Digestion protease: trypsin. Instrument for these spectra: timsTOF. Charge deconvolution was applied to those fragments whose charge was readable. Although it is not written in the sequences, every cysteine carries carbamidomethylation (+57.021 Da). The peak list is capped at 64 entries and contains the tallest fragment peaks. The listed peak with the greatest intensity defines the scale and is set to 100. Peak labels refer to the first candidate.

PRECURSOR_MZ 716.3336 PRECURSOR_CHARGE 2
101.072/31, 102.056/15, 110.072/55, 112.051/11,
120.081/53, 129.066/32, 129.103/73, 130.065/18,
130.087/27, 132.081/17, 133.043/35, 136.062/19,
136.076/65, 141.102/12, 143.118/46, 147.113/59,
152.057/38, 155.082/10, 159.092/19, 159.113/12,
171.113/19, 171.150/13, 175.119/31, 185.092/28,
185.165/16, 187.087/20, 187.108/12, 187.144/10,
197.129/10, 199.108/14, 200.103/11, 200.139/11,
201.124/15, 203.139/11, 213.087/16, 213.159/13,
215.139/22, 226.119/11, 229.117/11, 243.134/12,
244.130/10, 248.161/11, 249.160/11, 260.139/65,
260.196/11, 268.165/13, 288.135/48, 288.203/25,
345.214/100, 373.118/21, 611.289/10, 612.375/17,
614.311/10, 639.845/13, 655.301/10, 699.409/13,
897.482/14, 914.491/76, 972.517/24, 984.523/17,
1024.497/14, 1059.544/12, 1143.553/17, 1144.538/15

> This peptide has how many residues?
13 amino acid residues.

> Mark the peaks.
- y1 +K, 147.11
- y2 +T, 248.16
- y3 +P, 345.21
- y6 +PAV, 612.38
- y7 +S, 699.41
- y9 +SW, 972.52
- y10 +S, 1059.54
- b2 +DP, 213.09
- b3 +C, 373.12
- y1-H2O, 129.10
- y1-NH3, 130.09
- a2, 185.09
- internal-PAV, 268.17
- imm C(cam), 133.04
- imm W, 159.09

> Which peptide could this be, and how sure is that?
1. DPCSSWSPAVPTK: 0.99

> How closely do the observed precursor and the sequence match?
Since the calculated m/z is 716.3323, the error works out to +1.8 ppm.

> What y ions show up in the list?
y1, y2, y3, y6, y7, y9 and y10.

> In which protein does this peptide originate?
Interleukin-18-binding protein (Il18bp, Q9Z0M9), residues 45 to 57.